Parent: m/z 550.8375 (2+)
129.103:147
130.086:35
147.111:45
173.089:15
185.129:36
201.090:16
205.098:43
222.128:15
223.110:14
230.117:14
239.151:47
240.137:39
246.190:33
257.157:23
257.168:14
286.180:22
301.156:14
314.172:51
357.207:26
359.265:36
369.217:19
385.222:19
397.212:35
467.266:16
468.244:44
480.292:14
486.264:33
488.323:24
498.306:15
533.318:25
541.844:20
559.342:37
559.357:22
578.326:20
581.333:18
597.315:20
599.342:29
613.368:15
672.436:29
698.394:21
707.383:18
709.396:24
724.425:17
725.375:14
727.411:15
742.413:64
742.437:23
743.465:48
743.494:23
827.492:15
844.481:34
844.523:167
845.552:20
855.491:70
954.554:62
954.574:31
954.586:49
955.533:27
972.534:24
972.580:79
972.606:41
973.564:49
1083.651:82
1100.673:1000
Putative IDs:
* KQTALAELVK (confidence 99%)
Mods: none | Precursor error: +0.3 ppm | Matched intensity: 65% | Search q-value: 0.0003 | Species: Mus musculus | Observed mass: 1099.660 Da
Peak identities: {"129.10": "y_1-H2O", "130.09": "y_1-NH3", "147.11": "y_1", "239.15": "b_2-H2O", "240.14": "b_2-NH3", "257.16": "b_2", "314.17": "int LAE", "359.27": "y_3", "559.34": "y_5", "613.37": "b_6", "672.44": "y_6", "725.38": "b_7-NH3", "742.41": "b_7", "743.47": "y_7", "827.49": "y_8-NH3", "844.52": "y_8", "855.49": "b_8", "954.55": "b_9", "955.53": "y_9-NH3", "972.58": "y_9", "1100.67": "precursor"}

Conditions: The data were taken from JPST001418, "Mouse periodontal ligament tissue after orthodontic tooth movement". Taxonomy: Mus musculus. Conditions of this sample: strain: C57BL/6J; material: periodontal ligament, mesial side (compression); treatment: orthodontic tooth movement (Ni-Ti coil spring, 25 gf); time: 14 days. Cleaved with trypsin. The spectra were recorded on TripleTOF 5600.